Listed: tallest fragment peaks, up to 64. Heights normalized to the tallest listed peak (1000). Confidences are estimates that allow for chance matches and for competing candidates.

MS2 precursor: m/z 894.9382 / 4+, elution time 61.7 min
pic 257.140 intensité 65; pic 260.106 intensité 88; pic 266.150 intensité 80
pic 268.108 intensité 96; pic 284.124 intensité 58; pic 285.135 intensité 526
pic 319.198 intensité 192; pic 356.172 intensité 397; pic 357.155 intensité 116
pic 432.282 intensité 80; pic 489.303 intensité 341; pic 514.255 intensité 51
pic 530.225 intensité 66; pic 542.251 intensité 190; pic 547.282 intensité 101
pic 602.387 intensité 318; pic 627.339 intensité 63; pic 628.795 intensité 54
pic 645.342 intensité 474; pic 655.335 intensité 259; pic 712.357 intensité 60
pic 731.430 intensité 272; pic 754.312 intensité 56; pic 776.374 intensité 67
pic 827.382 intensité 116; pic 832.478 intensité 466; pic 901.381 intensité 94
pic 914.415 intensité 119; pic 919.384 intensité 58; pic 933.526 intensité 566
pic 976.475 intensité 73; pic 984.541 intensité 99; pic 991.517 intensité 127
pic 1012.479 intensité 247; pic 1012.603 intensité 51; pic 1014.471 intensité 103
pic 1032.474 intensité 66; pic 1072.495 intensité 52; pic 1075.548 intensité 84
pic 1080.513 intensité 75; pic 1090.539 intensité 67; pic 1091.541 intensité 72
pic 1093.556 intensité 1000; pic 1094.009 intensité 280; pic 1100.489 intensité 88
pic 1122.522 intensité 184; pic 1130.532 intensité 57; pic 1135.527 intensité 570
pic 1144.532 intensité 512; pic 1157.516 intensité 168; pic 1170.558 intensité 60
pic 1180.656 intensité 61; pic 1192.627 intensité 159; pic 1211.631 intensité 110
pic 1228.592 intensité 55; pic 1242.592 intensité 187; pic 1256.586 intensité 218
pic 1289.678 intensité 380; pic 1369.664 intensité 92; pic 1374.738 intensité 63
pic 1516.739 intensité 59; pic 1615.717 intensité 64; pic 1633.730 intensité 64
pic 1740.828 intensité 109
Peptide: FHAWLGDSWGVLFSHPADYTPVC(+57.02)TTELGLTAK (very strong)
Mods: carbamidomethylation on C23
Molecular formula: C166H238N40O47S
Monoisotopic mass: 3575.7184 Da
Error: +1.5 ppm
Share of listed intensity explained: 82%
Cleavages seen: 25 of 31
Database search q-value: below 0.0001
From protein: Peroxiredoxin (H16_A2819, Q0K7X4)
Neutral mass: 3575.724 Da
Order not fixed by the main ion series: F1-H2, S14-H15, P16-D18, T30-K32
Annotated peaks:
- a2, 257.140
- int VC(+57.02), 260.106
- int PAD, 284.124
- b2, 285.135
- y3, 319.198
- b3, 356.172
- y4, 432.282
- y5, 489.303
- a4, 514.255
- b4, 542.251
- y10^2+, 547.282
- y6, 602.387
- a5, 627.339
- b11^2+, 628.795
- y12^2+, 645.342
- b5, 655.335
- b6, 712.357
- y7, 731.430
- b7, 827.382
- y8, 832.478
- b8, 914.415
- y9, 933.526
- b18^2+, 1012.479
- a9, 1072.495
- y10-18, 1075.548
- y10, 1093.556
- b19^2+, 1094.009
- b9, 1100.489
- b20-18^2+, 1135.527
- b20^2+, 1144.532
- b10, 1157.516
- y11, 1192.627
- a11, 1228.592
- b22^2+, 1242.592
- b11, 1256.586
- y12, 1289.678
- b12, 1369.664
- b13, 1516.739
- b15, 1740.828

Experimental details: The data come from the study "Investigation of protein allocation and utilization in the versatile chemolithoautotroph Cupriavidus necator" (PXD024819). The sample is from Cupriavidus necator H16. The sample: strain: H16 (DSM 428); genome: GCA_000009285.2; material: whole cells; setting: chemostat steady state; medium: minimal medium, ammonium limitation (fructose carbon source); dilution rate: 0.20 per hour. The proteins were cleaved with trypsin. Acquisition details: instrument Q Exactive HF, fragmentation HCD.